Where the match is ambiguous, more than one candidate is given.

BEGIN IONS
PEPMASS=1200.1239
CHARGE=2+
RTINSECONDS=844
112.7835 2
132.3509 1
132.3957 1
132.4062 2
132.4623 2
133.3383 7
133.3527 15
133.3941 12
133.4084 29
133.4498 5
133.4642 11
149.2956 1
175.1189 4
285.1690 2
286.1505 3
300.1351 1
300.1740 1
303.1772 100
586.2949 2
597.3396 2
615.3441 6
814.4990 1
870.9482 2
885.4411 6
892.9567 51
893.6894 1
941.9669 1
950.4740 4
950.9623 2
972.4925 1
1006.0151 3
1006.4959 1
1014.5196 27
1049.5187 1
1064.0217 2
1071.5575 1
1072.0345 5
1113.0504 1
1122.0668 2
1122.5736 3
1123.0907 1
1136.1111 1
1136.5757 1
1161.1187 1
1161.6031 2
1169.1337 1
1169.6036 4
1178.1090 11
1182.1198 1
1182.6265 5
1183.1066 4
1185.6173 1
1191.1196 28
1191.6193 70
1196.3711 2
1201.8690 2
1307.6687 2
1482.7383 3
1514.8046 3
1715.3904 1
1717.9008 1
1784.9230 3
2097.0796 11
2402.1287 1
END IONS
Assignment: KKDKDGNWVTSVRPTTPADQR
ID confidence: very strong
Chemical formula: C102H167N33O34 | Error: -0.9 ppm | Share of listed intensity explained: 68% | Bond coverage: 10 of 20 | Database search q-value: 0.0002 | Protein match: Lipoprotein (Amuc_0700, B2UQ02) | Measured neutral mass: 2398.233 Da | Order not fixed by the main ion series: G6-W8, T10-R13, P14-T16, P17-D19
Interpreted peaks:
175.1189  y1
285.1690  y2-H2O
286.1505  y2-NH3
303.1772  y2
586.2949  y5
597.3396  b5-H2O
615.3441  b5
885.4411  y8
892.9567  y16 2+
941.9669  y17-NH3 2+
950.4740  y17 2+
972.4925  b8
1006.0151  y18-NH3 2+
1014.5196  y18 2+
1071.5575  b9
1072.0345  y19 2+
1191.1196  p-H2O 2+
1191.6193  p-NH3 2+
1514.8046  b13
1784.9230  y16
2097.0796  b19

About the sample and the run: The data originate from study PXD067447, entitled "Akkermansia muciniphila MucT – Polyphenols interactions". Sample organism: Akkermansia muciniphila ATCC BAA-835. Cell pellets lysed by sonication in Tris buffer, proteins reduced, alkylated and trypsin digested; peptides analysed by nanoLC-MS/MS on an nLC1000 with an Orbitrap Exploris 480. Sample conditions: strain: MucT (ATCC BAA-835); material: cells; medium: basal medium; treatment: vehicle control; time: 21 h. Cleavage enzyme: trypsin. The instrument was Orbitrap Exploris 480, and the fragmentation method was HCD.